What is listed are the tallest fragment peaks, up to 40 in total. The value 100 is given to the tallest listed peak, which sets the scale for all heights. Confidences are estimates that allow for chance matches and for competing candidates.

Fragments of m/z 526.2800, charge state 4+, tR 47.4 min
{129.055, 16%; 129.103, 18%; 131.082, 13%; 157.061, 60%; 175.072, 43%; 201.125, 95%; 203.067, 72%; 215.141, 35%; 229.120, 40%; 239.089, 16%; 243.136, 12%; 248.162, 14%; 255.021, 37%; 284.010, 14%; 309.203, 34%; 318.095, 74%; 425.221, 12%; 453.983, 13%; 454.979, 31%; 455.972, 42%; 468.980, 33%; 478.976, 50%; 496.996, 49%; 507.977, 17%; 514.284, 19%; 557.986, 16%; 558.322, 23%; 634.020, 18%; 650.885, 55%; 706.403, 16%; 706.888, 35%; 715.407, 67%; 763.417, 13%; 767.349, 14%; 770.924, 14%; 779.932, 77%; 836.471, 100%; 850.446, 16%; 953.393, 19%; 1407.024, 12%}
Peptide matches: {"SDDILEEGEKNLGNIKVTK": 0.90}
Mods: none | Elemental formula: C89H152N24O34 | Precursor mass error: +0.3 ppm | Organism: Homo sapiens | Measured neutral mass: 2101.091 Da | Order taken from the database: S1-D2, G8-V17, T18-K19
Assignments:
129.103	y1-H2O
175.072	a2
201.125	VT internal
203.067	b2
215.141	LE-CO internal
229.120	DI internal
243.136	LE internal
248.162	y2
318.095	b3
557.986	y15+++
558.322	y15+++ isotope
634.020	y17+++
650.885	y12++
706.403	y13-H2O++
706.888	y13-NH3++
715.407	y13++
770.924	y14-H2O++
779.932	y14++
836.471	y15++

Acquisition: The sample under study is from Homo sapiens. Digested with trypsin. Acquired with HCD fragmentation.